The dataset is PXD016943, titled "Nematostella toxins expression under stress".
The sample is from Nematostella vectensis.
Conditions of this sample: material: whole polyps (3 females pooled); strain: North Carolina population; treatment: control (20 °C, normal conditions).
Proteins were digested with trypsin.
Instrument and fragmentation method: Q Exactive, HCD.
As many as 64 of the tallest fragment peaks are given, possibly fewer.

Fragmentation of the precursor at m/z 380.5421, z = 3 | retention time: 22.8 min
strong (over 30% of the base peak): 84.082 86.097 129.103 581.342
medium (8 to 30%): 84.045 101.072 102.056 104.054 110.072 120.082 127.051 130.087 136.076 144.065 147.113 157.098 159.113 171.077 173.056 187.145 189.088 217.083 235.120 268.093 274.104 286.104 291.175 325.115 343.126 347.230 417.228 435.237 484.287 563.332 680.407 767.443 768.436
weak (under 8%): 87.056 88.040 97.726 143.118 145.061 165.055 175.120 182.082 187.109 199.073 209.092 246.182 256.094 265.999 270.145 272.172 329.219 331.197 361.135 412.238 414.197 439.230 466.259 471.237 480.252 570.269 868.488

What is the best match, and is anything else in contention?
VGDTSVPHTVK
Chance of being right: 99%

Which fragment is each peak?
581.342 is y5 | 129.103 is a2 | 84.082 is imm K-NH3 | 147.113 is y1 | 235.120 is PH internal | 110.072 is imm H | 157.098 is b2 | 130.087 is y1-NH3 | 189.088 is TS internal | 347.230 is y3 | 767.443 is y7 | 563.332 is y5-H2O | 173.056 is GD internal | 274.104 is GDT internal | 291.175 is y5^2 | 484.287 is y4 | 680.407 is y6 | 435.237 is VPHT internal | 171.077 is TS-H2O internal | 217.083 is DT internal | 159.113 is SV-CO internal | 88.040 is imm D | 256.094 is GDT-H2O internal | 329.219 is y3-H2O | 199.073 is DT-H2O internal | 868.488 is y8 | 145.061 is GD-CO internal | 246.182 is y2 | 361.135 is GDTS internal | 187.109 is SV internal

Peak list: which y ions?
y1, y2, y3, y4, y5, y6, y7 and y8.

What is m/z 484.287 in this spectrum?
m/z 484.287 is labelled y4, which refers to the last 4 residues (HTVK), charge 1+.

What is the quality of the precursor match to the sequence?
Calc. m/z 380.5400, error +5.5 ppm.

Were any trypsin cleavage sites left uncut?
No, none.